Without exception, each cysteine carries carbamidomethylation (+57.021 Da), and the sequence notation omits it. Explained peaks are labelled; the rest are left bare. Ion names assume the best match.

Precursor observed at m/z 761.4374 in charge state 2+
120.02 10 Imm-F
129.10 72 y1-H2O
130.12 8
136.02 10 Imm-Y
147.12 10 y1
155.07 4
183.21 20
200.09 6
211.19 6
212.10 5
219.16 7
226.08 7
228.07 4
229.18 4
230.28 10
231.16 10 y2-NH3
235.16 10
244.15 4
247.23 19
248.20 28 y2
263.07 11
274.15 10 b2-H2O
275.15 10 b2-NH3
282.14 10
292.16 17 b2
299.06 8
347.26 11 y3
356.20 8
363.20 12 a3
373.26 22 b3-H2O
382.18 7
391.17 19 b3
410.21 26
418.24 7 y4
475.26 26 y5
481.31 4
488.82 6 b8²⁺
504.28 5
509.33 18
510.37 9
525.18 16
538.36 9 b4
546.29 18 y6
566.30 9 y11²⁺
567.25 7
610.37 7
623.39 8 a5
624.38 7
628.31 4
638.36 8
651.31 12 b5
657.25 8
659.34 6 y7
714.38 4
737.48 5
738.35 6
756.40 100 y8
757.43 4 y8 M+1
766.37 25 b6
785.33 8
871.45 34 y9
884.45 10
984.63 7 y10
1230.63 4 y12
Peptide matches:
- KYVFLDPLAGAVTK	very high
Calculated mass: 1520.8603 Da
Error: -0.0 ppm
Share of listed intensity explained: 62%
Residues whose order the peaks leave open: K1-Y2

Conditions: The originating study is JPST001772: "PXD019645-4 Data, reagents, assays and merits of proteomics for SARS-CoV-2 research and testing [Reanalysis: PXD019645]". Proteins were subjected to digestion with trypsin. Acquisition instrument: Orbitrap Fusion Lumos. MS2 resolution: low (0.5 m/z tolerance).